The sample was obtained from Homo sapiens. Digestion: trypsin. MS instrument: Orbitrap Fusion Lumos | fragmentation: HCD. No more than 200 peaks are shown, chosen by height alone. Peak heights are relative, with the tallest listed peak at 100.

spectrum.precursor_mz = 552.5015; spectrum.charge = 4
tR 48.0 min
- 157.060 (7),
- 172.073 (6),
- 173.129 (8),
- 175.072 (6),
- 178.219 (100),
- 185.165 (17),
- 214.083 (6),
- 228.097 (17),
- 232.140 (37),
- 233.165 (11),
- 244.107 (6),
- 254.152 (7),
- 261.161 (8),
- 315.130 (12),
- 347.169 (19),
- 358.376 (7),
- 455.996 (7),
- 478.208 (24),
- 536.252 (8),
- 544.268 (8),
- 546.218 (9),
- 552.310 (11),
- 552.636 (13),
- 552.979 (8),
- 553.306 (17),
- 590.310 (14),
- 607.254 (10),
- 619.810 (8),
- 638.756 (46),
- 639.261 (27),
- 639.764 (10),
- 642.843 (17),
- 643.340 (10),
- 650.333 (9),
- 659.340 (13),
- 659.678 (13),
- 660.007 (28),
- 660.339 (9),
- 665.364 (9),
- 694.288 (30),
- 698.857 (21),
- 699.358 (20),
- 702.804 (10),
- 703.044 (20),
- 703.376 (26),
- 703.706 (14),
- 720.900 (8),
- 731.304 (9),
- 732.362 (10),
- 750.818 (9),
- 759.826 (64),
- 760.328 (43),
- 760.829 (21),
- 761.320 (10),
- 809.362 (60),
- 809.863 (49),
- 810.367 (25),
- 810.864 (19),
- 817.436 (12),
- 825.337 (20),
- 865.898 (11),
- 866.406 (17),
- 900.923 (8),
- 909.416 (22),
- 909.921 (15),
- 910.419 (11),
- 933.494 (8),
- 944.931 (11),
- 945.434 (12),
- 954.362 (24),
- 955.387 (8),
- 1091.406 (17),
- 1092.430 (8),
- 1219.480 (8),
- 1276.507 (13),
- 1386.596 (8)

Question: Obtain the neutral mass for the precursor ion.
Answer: The expression (m/z − 1.00728) × 4 evaluates to 2205.977 Da.

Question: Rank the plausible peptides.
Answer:
#1 GSSSASIVK[GG]GQHEMSEMDGR - very high, 99%

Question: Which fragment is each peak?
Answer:
232.140 y2
347.169 y3
478.208 y4
607.254 y5
694.288 y6
825.337 y7
954.362 y8
1091.406 y9
546.218 y9(2+)
1219.480 y10
1276.507 y11
638.756 y11(2+)
759.826 y12(2+)
809.362 y13(2+)
865.898 y14(2+)
909.416 y15(2+)
944.931 y16(2+)
750.818 y12-H2O(2+)
214.083 b3-H2O
157.060 int(SS-H2O)
175.072 int(SS)
639.261 y11(2+) 13C
639.764 y11(2+) 13C2
760.328 y12(2+) 13C
760.829 y12(2+) 13C2
809.863 y13(2+) 13C
810.367 y13(2+) 13C2
810.864 y13(2+) 13C3
866.406 y14(2+) 13C
909.921 y15(2+) 13C
910.419 y15(2+) 13C2
945.434 y16(2+) 13C